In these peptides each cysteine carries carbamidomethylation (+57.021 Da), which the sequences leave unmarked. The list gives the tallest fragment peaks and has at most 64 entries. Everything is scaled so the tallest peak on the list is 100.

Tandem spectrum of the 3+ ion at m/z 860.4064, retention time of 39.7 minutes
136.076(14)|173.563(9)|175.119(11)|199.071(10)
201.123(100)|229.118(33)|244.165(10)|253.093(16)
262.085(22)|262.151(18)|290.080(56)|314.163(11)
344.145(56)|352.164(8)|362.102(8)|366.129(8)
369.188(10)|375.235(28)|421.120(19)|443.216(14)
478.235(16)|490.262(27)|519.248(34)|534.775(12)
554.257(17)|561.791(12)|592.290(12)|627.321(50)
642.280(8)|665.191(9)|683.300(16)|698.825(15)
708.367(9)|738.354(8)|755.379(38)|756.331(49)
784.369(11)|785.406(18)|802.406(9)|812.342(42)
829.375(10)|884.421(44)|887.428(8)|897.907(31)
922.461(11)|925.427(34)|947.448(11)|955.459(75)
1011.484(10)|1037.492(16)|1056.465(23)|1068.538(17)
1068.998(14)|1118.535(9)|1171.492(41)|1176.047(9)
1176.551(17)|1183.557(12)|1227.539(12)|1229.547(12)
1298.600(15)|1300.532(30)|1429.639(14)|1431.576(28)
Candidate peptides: {"DIDVDKVHDIMDDIAEQHDISR": "firm, 99%"}
Modified residues: none
Molecular formula: C107H171N31O41S
Error: +0.2 ppm
Matched intensity: 67%
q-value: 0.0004
Precursor neutral mass: 2578.197 Da
Order not fixed by the main ion series: D1-I2
Ion assignments:
175.119,y1
201.123,a2
229.118,b2
253.093,internal HD
262.151,y2
314.163,y5++
344.145,b3
352.164,internal VHD
362.102,internal MDD
369.188,y6-H2O++
375.235,y3
443.216,b4
478.235,y8++
490.262,y4
519.248,b9++
534.775,y9++
592.290,y10++
627.321,y5
698.825,b12++
738.354,y6-NH3
755.379,y6
756.331,b13++
784.369,y20+++
785.406,b7
829.375,y14++
884.421,y7
897.907,y15++
922.461,b8
947.448,y16++
955.459,y8
1011.484,y17++
1037.492,b9
1068.538,y9
1068.998,y18++
1118.535,y19++
1176.047,y20++
1176.551,y20++ M+1
1183.557,y10
1298.600,y11
1429.639,y12

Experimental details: The enzyme used for digestion was trypsin. MS used: Orbitrap Fusion.